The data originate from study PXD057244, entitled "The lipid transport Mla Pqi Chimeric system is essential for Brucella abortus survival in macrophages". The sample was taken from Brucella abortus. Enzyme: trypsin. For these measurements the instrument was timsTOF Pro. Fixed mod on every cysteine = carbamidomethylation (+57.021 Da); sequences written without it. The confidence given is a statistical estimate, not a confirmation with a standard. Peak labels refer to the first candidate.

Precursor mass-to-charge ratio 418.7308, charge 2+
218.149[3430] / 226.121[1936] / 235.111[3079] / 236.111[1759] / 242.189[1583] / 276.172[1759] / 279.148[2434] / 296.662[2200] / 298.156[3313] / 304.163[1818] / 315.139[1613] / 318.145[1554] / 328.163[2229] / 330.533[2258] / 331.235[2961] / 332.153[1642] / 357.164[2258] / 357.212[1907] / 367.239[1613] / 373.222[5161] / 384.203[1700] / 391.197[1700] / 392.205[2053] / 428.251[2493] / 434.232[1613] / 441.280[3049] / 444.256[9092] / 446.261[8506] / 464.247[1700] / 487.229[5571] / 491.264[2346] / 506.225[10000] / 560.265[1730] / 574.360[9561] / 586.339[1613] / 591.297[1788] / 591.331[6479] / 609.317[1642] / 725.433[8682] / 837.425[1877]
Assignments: 218.149 = y_2, 235.111 = a_2, 331.235 = y_3, 357.212 = int KDI, 391.197 = b_3, 428.251 = y_4-H2O, 446.261 = y_4, 506.225 = b_4, 574.360 = y_5
Leading candidate: DFKDIAK
Confidence: good, 95%
Chemical formula: C38H61N9O12 | Calculated monoisotopic mass: 835.4440 Da | Precursor error: +3.7 ppm | Share of listed intensity explained: 34% | Taxon: Brucella abortus | Measured neutral mass: 835.447 Da | Residues the ladder does not order: D1-F2, A6-K7